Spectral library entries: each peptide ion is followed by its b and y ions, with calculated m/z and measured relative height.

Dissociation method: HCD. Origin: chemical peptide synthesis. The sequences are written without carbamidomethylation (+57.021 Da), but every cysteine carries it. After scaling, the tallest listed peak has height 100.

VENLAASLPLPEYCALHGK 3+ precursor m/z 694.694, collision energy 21
	147.113 (1) [y1]
	204.134 (3) [y2]
	229.118 (27) [b2]
	341.193 (3) [y3]
	343.161 (29) [b3]
	424.708 (1) [y7²⁺]
	456.245 (19) [b4]
	527.282 (17) [b5]
	537.755 (22) [y9²⁺]
	594.298 (1) [y10²⁺]
	598.320 (7) [b6]
	642.824 (47) [y11²⁺]
	685.345 (5) [y6]
	685.352 (5) [b7]
	699.366 (15) [y12²⁺]
	742.882 (34) [y13²⁺]
	778.401 (75) [y14²⁺]
	798.436 (5) [b8]
	813.919 (100) [y15²⁺]
	848.408 (2) [y7]
	870.461 (14) [y16²⁺]
	895.488 (1) [b9]
	927.483 (37) [y17²⁺]
	977.451 (1) [y8]
	992.004 (4) [y18²⁺]
	1008.572 (1) [b10]
	1074.504 (21) [y9]
	1187.588 (1) [y10]
	1284.641 (17) [y11]
	1397.725 (1) [y12]
	1397.731 (1) [b13]
	1484.757 (1) [y13]

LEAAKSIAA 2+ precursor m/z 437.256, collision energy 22
	161.092 (10) [y2]
	243.134 (62) [b2]
	274.176 (1) [y3]
	314.171 (6) [b3]
	316.192 (1) [y7²⁺]
	357.213 (2) [b7²⁺]
	361.208 (1) [y4]
	380.714 (1) [y8²⁺]
	385.208 (2) [b4]
	392.732 (7) [b8²⁺]
	489.303 (5) [y5]
	513.303 (1) [b5]
	560.340 (11) [y6]
	600.335 (3) [b6]
	631.377 (100) [y7]
	713.419 (8) [b7]
	760.420 (20) [y8]
	784.456 (10) [b8]

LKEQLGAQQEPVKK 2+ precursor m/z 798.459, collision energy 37
	147.113 (20) [y1]
	242.186 (34) [b2]
	275.208 (47) [y2]
	371.229 (30) [b3]
	471.329 (100) [y4]
	499.287 (13) [b4]
	600.372 (13) [y5]
	612.372 (6) [b5]
	677.870 (7) [y12²⁺]
	728.430 (11) [y6]
	741.917 (15) [y13²⁺]
	856.489 (12) [y7]
	868.489 (5) [b8]
	927.526 (15) [y8]
	984.547 (82) [y9]
	1097.631 (39) [y10]
	1125.590 (7) [b10]
	1225.690 (16) [y11]
	1321.711 (6) [b12]
	1354.733 (29) [y12]

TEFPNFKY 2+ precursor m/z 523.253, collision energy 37
	182.081 (8) [y1]
	231.098 (100) [b2]
	310.176 (26) [y2]
	334.674 (16) [y5²⁺]
	378.166 (3) [b3]
	408.208 (3) [y6²⁺]
	457.245 (14) [y3]
	571.287 (11) [y4]
	589.262 (1) [b5]
	668.340 (43) [y5]
	815.409 (22) [y6]
	944.451 (1) [y7]

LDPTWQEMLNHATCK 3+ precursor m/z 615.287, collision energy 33
	147.113 (95) [y1]
	229.118 (100) [b2]
	307.143 (33) [y2]
	308.647 (14) [y5²⁺]
	365.669 (11) [y6²⁺]
	408.191 (22) [y3]
	487.731 (21) [y8²⁺]
	552.252 (17) [y9²⁺]
	616.282 (64) [y10²⁺]
	616.287 (64) [y5]
	709.321 (89) [y11²⁺]
	730.330 (32) [y6]
	759.845 (78) [y12²⁺]
	808.371 (56) [y13²⁺]
	843.414 (28) [y7]
	865.885 (8) [y14²⁺]
	974.455 (27) [y8]
	1103.497 (39) [y9]
	1231.556 (22) [y10]

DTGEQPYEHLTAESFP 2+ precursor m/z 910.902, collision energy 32
	116.071 (100) [y1]
	217.082 (17) [b2]
	263.139 (31) [y2]
	274.103 (5) [b3]
	403.146 (27) [b4]
	531.205 (18) [b5]
	628.257 (3) [b6]
	636.281 (3) [b11²⁺]
	671.799 (3) [b12²⁺]
	791.321 (2) [b7]
	920.363 (3) [b8]
	1057.422 (7) [b9]
	1170.506 (6) [b10]
	1271.554 (6) [b11]
	1342.591 (3) [b12]
	1471.634 (4) [b13]

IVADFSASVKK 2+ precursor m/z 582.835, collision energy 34
	147.113 (11) [y1]
	213.160 (35) [b2]
	275.208 (14) [y2]
	284.197 (3) [b3]
	374.276 (4) [y3]
	399.224 (2) [b4]
	441.240 (3) [y8²⁺]
	461.308 (10) [y4]
	476.759 (6) [y9²⁺]
	526.293 (4) [y10²⁺]
	532.345 (7) [y5]
	619.377 (14) [y6]
	766.446 (23) [y7]
	881.473 (25) [y8]
	952.510 (100) [y9]
	1051.578 (17) [y10]